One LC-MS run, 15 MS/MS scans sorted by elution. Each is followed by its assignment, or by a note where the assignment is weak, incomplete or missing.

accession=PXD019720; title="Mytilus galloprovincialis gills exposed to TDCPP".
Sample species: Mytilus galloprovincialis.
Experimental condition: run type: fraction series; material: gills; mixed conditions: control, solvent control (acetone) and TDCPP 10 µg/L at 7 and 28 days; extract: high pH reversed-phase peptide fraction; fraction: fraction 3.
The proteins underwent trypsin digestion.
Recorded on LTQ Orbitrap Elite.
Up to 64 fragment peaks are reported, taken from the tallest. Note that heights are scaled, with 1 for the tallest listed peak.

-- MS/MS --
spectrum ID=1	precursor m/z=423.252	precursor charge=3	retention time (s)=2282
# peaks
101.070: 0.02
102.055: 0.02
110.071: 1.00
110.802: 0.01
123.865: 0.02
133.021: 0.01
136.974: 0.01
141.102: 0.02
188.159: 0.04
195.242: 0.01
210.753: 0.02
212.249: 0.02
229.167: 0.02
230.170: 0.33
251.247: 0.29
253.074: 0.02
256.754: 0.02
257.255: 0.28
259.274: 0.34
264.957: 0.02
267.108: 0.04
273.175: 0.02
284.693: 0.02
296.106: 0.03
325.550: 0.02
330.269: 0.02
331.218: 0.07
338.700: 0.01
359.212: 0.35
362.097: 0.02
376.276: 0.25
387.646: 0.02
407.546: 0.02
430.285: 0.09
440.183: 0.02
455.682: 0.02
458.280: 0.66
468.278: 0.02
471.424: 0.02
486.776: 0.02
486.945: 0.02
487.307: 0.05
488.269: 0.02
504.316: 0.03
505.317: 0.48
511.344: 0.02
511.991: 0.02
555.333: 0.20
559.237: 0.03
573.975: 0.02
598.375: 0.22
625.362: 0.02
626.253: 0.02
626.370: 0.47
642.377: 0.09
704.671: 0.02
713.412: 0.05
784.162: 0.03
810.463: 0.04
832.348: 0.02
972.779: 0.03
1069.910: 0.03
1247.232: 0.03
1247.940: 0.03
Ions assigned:
imm E 102.055
imm H 110.071
whole tag 230.170
internal HE 267.108
a1 331.218
b1 359.212
y1 376.276
a2 430.285
b2 458.280
y2-H2O 487.307
y2 505.317
b3 555.333
a4 598.375
b4 626.370
y3 642.377
y4 713.412
y5 810.463
Putative peptide: (+229.16)-EVPAHEK(+229.16) (prob. 0.99)
From protein: Coatomer subunit beta (MGAL_10B014351, A0A8B6F1F4)
Order not fixed by the main ion series: none

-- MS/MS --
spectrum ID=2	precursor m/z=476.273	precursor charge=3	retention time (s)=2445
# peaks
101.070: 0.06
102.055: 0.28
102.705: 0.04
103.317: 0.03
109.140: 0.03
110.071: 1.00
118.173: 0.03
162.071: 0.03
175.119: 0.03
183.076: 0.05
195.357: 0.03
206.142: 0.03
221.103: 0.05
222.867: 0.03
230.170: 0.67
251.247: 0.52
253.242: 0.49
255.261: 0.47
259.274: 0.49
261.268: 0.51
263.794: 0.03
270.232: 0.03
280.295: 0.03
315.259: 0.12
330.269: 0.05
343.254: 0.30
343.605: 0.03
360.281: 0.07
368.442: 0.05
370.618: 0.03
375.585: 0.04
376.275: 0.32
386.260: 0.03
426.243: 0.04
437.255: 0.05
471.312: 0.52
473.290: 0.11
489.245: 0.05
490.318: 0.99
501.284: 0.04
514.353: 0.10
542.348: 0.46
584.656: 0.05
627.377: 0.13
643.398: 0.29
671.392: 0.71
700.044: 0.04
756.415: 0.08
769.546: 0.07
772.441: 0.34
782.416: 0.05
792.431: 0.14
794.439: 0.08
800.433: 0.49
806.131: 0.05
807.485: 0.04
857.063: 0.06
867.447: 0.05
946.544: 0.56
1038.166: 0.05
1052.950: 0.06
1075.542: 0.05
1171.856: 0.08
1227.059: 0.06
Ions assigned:
imm Q 101.070
imm E 102.055
imm H 110.071
whole tag 230.170
a1 315.259
b1 343.254
y1 376.275
b2 471.312
y2-NH3 473.290
y2 490.318
a3 514.353
b3 542.348
y3 627.377
a4 643.398
b4 671.392
y4 756.415
a5 772.441
b5-H2O 782.416
b5 800.433
y5-H2O 867.447
Putative peptide: (+229.16)-IQAEEHNK(+229.16) (prob. 0.99)
From protein: Rootletin (MGAL_10B030738, A0A8B6DTX0)
Order not fixed by the main ion series: none

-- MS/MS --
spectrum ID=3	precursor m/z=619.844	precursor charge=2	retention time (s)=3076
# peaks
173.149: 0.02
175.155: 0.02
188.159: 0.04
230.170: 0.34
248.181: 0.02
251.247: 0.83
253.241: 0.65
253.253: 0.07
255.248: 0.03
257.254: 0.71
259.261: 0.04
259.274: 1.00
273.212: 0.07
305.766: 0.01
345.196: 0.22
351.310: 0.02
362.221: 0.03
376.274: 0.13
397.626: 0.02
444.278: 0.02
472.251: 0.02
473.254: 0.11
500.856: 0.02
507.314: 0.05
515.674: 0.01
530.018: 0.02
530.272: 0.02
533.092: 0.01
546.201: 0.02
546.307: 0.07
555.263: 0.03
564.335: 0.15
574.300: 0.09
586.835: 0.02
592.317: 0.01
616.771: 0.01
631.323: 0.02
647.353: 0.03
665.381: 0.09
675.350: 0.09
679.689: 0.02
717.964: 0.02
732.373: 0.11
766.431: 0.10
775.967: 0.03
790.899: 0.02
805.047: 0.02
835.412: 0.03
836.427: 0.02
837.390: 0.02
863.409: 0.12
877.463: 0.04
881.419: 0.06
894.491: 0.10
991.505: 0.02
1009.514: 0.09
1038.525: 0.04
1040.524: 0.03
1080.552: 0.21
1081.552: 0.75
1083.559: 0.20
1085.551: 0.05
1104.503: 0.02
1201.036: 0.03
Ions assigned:
whole tag 230.170
b1 345.196
y1 376.274
b2 473.254
y2 507.314
a3 546.307
y3 564.335
b3 574.300
a4 647.353
y4 665.381
b4 675.350
b5 732.373
y5 766.431
a6 835.412
b6 863.409
y6-NH3 877.463
y6 894.491
Putative peptide: (+229.16)-DQTTGMK(+229.16) (prob. 0.99)
From protein: Fibrillin 1 (MGAL_10B036187, A0A8B6GUZ8)
Order not fixed by the main ion series: none

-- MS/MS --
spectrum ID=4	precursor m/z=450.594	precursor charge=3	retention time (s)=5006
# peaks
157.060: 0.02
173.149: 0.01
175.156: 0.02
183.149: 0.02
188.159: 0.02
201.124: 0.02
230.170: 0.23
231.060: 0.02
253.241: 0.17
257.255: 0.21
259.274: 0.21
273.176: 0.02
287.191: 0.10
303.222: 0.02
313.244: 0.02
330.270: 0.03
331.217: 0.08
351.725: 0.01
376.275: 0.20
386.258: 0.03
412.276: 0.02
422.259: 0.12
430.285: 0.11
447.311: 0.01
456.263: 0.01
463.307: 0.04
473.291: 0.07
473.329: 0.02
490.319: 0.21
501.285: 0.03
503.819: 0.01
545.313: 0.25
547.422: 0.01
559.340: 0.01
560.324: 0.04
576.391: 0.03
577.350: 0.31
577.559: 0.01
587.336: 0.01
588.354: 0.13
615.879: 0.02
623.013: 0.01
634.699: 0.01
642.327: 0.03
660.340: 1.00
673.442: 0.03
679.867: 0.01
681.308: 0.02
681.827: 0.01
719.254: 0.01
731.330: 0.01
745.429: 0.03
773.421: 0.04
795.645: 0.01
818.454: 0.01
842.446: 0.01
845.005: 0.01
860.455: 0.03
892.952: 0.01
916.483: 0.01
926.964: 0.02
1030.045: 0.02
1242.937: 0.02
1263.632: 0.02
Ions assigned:
internal LS 201.124
whole tag 230.170
internal DD 231.060
a1 303.222
b1 331.217
y1 376.275
b2-H2O 412.276
b2 430.285
y2-NH3 473.291
y2 490.319
b3 545.313
y3-H2O 559.340
y3-NH3 560.324
y3 577.350
b4-H2O 642.327
b4 660.340
a5 745.429
b5 773.421
b6-H2O 842.446
b6 860.455
Putative peptide: (+229.16)-TVDDLSNK(+229.16) (prob. 0.99)
From protein: Uncharacterized protein (MGAL_10B077567, A0A8B6HIW0)
Order not fixed by the main ion series: none

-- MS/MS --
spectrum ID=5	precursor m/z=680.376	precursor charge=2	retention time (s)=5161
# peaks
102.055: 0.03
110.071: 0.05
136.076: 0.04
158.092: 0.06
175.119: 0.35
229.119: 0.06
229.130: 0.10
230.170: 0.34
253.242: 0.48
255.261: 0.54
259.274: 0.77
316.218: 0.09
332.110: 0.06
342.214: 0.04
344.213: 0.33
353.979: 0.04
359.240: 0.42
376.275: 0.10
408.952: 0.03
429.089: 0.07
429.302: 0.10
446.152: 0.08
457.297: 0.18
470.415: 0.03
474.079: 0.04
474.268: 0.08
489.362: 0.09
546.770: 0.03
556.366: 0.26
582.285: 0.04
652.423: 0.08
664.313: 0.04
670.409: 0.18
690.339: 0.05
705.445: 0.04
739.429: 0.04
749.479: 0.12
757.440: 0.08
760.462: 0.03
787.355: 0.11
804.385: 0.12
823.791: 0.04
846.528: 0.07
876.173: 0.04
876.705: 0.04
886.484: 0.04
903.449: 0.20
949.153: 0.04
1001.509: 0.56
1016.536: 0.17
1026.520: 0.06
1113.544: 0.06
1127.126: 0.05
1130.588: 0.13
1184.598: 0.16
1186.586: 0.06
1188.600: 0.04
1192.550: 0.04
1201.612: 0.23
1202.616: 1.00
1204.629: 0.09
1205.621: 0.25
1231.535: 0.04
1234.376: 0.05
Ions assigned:
imm E 102.055
y1-NH3 158.092
y1 175.119
y2-NH3 229.130
whole tag 230.170
a1 316.218
internal SED 332.110
y3-NH3 342.214
b1 344.213
y3 359.240
a2 429.302
internal NSED 446.152
b2 457.297
y4 474.268
b3 556.366
b4 670.409
y6 690.339
b5-H2O 739.429
b5 757.440
y7-NH3 787.355
y7 804.385
b6 886.484
y8 903.449
b7 1001.509
y9 1016.536
Putative peptide: (+229.16)-NIVNSEDLAR (prob. 0.99)
From protein: phenylalanine--tRNA ligase (MGAL_10B027960, A0A8B6EBF2)
Order not fixed by the main ion series: L8-A9

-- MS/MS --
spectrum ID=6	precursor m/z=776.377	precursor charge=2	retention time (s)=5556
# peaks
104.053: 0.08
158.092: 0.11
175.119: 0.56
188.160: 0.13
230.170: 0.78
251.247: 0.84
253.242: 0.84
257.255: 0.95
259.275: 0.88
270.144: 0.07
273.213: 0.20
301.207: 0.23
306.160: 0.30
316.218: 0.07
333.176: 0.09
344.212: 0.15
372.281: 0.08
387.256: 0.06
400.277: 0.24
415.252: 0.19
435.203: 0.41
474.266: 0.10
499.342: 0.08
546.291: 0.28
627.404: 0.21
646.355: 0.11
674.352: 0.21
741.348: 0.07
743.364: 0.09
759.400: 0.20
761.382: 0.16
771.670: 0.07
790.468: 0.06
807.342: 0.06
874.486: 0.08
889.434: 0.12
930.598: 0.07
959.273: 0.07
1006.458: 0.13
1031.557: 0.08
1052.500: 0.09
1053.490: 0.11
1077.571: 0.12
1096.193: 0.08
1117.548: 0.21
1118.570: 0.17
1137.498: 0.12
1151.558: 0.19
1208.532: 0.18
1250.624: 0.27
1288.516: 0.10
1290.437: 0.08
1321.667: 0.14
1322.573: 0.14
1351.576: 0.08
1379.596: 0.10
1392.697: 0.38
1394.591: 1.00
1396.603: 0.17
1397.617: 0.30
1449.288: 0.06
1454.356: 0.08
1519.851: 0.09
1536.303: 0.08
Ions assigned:
imm M 104.053
y1-NH3 158.092
y1 175.119
whole tag 230.170
y2 306.160
a1 316.218
b1 344.212
a2 387.256
b2 415.252
y3 435.203
b3 546.291
a4 646.355
b4 674.352
b5-H2O 743.364
b5 761.382
b6 889.434
y8 1006.458
b8 1117.548
y9 1137.498
y10 1208.532
Putative peptide: (+229.16)-NAMQSQLDEMR (prob. 0.99)
Order not fixed by the main ion series: L7-D8

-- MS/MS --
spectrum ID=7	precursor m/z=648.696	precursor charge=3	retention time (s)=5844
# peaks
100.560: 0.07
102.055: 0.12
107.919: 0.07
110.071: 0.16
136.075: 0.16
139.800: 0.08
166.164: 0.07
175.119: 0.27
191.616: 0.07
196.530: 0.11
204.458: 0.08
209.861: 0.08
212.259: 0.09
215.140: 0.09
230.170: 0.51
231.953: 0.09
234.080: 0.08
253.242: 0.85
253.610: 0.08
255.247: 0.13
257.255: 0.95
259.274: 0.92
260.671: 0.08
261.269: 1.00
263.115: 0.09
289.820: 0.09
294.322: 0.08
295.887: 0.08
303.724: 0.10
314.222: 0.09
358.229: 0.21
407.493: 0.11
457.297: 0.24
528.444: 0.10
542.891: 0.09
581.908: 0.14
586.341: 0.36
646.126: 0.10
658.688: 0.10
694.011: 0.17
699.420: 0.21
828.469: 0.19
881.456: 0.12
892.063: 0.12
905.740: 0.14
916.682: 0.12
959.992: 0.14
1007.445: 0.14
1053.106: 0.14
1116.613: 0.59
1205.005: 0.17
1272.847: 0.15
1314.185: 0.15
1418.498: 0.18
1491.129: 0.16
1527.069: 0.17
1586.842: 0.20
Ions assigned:
imm E 102.055
y1 175.119
whole tag 230.170
b1 358.229
b2 457.297
b3 586.341
b4 699.420
b5 828.469
y8 1116.613
y12 1586.842
Putative peptide: (+229.16)-QVELEPDGSDK(+229.16)LR (prob. 0.95)
From protein: Ubiquitin carboxyl-terminal hydrolase 7 (MGAL_10B065698, A0A8B6CAT0)
Order not fixed by the main ion series: P6-L12

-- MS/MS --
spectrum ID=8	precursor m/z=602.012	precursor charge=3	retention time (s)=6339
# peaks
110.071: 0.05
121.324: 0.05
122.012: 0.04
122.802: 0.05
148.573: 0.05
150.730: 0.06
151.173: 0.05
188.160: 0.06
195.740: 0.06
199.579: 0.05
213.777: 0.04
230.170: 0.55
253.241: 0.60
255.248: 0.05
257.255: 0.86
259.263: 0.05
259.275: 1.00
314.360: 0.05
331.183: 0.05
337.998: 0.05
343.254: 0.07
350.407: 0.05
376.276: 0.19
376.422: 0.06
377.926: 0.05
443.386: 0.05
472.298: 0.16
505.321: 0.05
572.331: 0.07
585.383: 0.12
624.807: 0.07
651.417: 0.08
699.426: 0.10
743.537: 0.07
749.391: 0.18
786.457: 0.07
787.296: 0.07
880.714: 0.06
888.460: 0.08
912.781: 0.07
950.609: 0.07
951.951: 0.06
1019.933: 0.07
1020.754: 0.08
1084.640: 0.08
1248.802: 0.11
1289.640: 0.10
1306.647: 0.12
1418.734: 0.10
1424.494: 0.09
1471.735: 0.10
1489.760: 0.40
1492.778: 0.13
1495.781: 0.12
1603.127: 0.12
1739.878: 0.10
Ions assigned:
whole tag 230.170
b1 343.254
y1 376.276
b2 472.298
y2 505.321
b3 585.383
b4 699.426
y4 749.391
b5 786.457
y5-NH3 888.460
Putative peptide: (+229.16)-IELNSLRDEEK(+229.16) (prob. 0.90)
From protein: Epidermal growth factor receptor substrate 15-like 1 (MGAL_10B062207, A0A8B6GDC4)
Order not fixed by the main ion series: L6-R7, D8-E9

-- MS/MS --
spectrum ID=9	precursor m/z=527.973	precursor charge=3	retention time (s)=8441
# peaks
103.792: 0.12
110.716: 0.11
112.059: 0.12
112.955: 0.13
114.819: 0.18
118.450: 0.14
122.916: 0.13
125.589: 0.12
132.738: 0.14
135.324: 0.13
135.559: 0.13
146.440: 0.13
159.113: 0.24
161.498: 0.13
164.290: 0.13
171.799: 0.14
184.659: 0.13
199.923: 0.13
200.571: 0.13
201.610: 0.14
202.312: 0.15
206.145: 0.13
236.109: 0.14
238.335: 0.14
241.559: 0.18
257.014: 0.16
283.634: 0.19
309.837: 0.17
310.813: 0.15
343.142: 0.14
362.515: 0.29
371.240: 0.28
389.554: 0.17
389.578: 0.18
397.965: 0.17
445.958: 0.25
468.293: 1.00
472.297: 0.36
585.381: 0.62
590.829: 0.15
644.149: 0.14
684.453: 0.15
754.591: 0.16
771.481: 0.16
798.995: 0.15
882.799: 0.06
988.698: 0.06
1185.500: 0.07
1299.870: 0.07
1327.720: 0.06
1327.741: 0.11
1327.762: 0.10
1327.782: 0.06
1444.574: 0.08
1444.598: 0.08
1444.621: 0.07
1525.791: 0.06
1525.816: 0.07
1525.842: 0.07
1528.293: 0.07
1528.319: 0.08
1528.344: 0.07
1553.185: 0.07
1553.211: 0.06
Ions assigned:
y3 371.240
y4 468.293
b2 472.297
b3 585.381
b4 684.453
b5 771.481
Putative peptide: (+229.16)-LEIVSVEDPPVR (prob. 0.99)
From protein: Electron transfer flavoprotein subunit beta (MGAL_10B014513, A0A8B6FWX7)
Order not fixed by the main ion series: L1-E2, V6-D8, P10-R12

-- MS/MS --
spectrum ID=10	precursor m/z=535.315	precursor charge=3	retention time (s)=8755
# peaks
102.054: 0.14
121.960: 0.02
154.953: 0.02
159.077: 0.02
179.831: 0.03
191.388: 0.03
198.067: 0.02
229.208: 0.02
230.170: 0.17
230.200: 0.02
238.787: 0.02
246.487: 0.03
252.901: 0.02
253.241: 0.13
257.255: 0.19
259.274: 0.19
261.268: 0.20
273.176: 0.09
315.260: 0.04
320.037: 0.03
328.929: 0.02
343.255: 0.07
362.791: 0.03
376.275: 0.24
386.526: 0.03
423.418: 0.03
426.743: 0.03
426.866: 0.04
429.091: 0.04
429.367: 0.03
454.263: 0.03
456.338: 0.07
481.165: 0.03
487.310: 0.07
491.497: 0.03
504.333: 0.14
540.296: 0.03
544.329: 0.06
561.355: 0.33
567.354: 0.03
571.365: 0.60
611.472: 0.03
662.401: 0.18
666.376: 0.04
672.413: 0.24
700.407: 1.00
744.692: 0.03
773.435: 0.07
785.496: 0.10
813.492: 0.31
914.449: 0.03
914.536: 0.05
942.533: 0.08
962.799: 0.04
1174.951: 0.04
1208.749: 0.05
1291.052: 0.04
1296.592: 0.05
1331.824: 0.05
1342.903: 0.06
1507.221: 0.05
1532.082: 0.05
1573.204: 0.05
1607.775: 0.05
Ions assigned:
imm E 102.054
internal TG 159.077
whole tag 230.170
a1 315.260
b1 343.255
y1 376.275
b2 456.338
y2-NH3 487.310
y2 504.333
y3-NH3 544.329
y3 561.355
b3 571.365
y4 662.401
a4 672.413
b4 700.407
y5-H2O 773.435
a5 785.496
b5 813.492
a6 914.536
b6 942.533
Putative peptide: (+229.16)-LLDELETGQK(+229.16) (prob. 0.99)
Order not fixed by the main ion series: none

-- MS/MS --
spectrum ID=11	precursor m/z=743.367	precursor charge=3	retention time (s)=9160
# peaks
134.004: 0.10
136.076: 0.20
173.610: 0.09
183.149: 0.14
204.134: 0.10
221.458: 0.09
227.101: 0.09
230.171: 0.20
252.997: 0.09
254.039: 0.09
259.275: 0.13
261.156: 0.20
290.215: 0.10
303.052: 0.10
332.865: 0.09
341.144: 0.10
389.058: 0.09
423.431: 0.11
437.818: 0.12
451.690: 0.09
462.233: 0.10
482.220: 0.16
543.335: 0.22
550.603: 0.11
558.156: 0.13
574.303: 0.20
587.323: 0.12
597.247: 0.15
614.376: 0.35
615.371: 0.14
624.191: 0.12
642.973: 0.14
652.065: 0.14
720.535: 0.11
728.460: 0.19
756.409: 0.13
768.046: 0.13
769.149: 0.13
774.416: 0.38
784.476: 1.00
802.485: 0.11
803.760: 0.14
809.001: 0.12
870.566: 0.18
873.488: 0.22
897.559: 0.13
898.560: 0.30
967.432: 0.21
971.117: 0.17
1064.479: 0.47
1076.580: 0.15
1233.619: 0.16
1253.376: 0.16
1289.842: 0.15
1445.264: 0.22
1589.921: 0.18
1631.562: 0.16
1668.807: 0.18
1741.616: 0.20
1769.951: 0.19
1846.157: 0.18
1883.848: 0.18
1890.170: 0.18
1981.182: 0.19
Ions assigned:
imm Y 136.076
whole tag 230.171
y3 482.220
b3 574.303
y4 597.247
b5-H2O 756.409
b5 774.416
b6 873.488
y7 967.432
y8 1064.479
Putative peptide: (+229.16)-ESQLSVYQPELQDFC(+57.02)R (prob. 0.90)
From protein: Laminin, beta 1 (MGAL_10B068290, A0A8B6D042)
Order not fixed by the main ion series: E1-Q3, L4-S5, Y7-Q8, E10-Q12, F14-R16

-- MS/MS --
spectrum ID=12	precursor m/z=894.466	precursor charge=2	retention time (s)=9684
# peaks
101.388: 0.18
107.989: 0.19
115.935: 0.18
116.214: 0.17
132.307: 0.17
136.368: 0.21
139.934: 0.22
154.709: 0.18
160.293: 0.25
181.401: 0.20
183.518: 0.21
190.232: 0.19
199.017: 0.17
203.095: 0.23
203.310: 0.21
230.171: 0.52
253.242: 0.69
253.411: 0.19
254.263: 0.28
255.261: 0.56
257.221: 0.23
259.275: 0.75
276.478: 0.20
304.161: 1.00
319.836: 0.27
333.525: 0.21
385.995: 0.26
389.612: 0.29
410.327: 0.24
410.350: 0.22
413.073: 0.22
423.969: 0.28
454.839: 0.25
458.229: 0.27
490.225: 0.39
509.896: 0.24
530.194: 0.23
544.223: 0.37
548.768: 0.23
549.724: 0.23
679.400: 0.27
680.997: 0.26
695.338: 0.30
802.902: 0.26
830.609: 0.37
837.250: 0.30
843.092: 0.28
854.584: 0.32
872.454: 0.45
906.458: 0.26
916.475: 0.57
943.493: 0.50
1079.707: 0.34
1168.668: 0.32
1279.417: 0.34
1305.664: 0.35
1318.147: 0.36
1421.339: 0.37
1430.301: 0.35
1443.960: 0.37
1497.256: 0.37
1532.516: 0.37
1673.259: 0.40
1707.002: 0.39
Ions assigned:
whole tag 230.171
y2 304.161
y4 490.225
b6 872.454
y8 916.475
b7 943.493
Putative peptide: (+229.16)-ETPSLDALLEADER (prob. 0.90)
From protein: Uncharacterized protein (MGAL_10B077959, A0A8B6D786)
Order not fixed by the main ion series: E1-D6, L8-E10, A11-D12, E13-R14

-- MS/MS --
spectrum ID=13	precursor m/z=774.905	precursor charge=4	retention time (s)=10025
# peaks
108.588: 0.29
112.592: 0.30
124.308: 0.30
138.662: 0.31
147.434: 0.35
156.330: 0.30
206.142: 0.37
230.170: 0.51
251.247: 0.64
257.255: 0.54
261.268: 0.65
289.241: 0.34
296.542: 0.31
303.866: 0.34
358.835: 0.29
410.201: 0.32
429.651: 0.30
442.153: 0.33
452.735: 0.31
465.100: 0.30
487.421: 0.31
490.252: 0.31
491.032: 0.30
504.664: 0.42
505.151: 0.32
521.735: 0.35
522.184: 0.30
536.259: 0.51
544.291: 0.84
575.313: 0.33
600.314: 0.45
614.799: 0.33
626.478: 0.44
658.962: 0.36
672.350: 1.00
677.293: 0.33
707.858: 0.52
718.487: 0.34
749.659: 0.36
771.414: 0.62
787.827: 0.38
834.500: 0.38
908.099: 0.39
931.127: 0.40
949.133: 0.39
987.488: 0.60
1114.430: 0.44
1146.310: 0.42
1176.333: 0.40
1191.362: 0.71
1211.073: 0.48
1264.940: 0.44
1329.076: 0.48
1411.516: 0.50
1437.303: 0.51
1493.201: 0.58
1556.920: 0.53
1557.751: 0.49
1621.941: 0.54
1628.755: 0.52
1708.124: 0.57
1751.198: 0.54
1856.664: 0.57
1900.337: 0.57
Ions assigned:
whole tag 230.170
b3 544.291
y5 575.313
b4 672.350
b5 771.414
b7 987.488
Putative peptide: (+229.16)-AENQVSELQQEVDHVK(+229.16)NDLSEAR (prob. 0.60)

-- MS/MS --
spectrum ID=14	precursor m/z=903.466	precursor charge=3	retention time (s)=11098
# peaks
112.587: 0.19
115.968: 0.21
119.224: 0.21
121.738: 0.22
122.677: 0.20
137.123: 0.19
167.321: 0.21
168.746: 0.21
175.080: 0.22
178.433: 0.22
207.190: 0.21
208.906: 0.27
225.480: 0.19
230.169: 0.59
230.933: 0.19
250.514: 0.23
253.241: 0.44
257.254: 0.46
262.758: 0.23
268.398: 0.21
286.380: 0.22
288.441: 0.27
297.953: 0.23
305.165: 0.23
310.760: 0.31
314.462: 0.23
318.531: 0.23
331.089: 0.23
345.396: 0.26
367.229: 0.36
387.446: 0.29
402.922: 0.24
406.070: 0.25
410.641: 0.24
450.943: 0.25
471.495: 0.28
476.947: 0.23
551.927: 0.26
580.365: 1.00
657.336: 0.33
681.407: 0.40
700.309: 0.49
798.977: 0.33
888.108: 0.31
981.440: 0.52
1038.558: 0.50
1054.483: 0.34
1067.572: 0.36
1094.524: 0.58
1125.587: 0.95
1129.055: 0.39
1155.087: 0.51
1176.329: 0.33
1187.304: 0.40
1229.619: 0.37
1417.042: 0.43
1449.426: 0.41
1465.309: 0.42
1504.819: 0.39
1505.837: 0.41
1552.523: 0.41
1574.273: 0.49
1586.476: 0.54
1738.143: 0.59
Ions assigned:
whole tag 230.169
b1 367.229
y3 580.365
y4 681.407
b7 981.440
y7 1038.558
b8 1094.524
y8 1125.587
Putative peptide: (+229.16)-HPEGDDTLLQFTSDELTGFK(+229.16) (prob. 0.90)
From protein: Alpha-galactosidase (MGAL_10B030164, A0A8B6FIB0)
Order not fixed by the main ion series: P2-T7, L9-T12, D14-L16, G18-K20

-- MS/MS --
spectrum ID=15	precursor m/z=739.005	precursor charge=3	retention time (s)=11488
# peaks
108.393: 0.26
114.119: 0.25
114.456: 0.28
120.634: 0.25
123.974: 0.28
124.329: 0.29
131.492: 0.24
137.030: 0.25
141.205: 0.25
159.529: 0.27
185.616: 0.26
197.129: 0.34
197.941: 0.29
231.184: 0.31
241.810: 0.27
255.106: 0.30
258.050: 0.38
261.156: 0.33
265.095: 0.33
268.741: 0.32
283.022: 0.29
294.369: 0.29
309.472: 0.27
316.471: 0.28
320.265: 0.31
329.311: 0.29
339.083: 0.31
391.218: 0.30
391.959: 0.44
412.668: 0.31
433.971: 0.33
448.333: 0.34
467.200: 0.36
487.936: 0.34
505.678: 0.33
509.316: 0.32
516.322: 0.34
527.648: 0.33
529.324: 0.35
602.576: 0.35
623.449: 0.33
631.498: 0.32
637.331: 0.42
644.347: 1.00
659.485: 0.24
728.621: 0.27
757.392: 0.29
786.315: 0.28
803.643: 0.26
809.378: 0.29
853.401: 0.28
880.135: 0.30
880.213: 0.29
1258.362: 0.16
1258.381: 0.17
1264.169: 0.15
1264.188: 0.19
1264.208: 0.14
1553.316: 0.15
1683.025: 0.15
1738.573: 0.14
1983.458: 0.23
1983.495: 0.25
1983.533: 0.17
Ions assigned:
b3 529.324
b4 644.347
y6 853.401
Putative peptide: (+229.16)-DAIDMQSEDQWVDFMR (prob. 0.60)